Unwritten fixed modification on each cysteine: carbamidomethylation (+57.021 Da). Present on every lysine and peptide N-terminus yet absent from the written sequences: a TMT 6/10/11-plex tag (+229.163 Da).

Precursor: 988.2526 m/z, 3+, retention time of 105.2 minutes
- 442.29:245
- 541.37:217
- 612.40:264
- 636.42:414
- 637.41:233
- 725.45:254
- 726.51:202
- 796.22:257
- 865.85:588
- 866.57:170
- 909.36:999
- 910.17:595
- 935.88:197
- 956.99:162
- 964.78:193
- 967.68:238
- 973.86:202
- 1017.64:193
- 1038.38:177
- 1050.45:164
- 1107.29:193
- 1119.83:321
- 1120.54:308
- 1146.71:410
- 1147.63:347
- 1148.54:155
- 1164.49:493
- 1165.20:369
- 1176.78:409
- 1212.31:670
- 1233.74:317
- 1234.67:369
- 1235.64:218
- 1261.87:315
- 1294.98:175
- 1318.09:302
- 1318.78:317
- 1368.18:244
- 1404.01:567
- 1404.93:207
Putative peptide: VLVALYEEPEKPNSALDFLK (very strong)
Molecular formula: C130[13C]12H227N26[15N]3O38; Error: +10.9 ppm; Matched intensity: 50%
Fragment assignments: 442.29 b2, 541.37 b3, 612.40 b4, 636.42 y3, 725.45 b5, 796.22 y10^2+, 865.85 b11^2+, 909.36 y12^2+, 964.78 y13-H2O^2+, 973.86 y13^2+, 1017.64 b7, 1038.38 y14^2+, 1050.45 b15^2+, 1119.83 y15^2+, 1146.71 b8, 1147.63 b8 isotope, 1164.49 b17^2+, 1233.74 y9, 1318.09 y19^2+

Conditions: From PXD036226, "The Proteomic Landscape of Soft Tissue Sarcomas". Source species: Homo sapiens. Conditions of this sample: material: formalin-fixed paraffin-embedded tumour tissue; clinical group: soft tissue sarcoma; mixed: 10 sarcoma patient samples plus pooled reference; fraction: high-pH fraction 04. Proteolysis was carried out with trypsin. Instrument and fragmentation method: Orbitrap Fusion Lumos, CID. Fragment tolerance: 0.5 m/z.